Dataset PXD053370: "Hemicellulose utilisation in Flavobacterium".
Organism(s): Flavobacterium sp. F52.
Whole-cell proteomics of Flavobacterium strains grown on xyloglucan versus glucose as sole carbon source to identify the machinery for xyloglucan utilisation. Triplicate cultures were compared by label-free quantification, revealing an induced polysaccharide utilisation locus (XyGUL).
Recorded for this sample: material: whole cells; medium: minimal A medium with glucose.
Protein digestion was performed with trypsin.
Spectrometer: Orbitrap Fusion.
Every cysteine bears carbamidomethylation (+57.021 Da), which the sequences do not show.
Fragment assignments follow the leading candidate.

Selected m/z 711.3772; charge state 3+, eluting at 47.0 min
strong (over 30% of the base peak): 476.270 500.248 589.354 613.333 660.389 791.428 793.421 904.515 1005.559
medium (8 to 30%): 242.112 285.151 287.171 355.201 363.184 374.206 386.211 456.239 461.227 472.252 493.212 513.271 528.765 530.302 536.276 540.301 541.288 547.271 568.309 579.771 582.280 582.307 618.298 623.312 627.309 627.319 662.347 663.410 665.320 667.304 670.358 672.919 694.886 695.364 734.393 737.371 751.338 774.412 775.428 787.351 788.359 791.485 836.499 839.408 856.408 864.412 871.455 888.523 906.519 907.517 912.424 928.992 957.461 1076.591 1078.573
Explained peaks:
363.18,y3 +ESK
476.27,y4 +L
589.35,y5 +I
660.39,y6 +A
791.43,y7 +M
904.52,y8 +I
1005.56,y9 +T
1076.59,y10 +A
787.35,b9
957.46,b11 +LG
774.41,y7-NH3
871.46,y18-H2O²⁺
242.11,b3-H2O
355.20,b4-H2O
285.15,int. NGL
Top candidate: GTTLGADNGLGVATIMAILESK
Confidence: 0.90
Modified residues: none
Theoretical neutral mass: 2131.1195 Da
Mass error: -4.5 ppm
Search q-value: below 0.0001
Precursor neutral mass: 2131.110 Da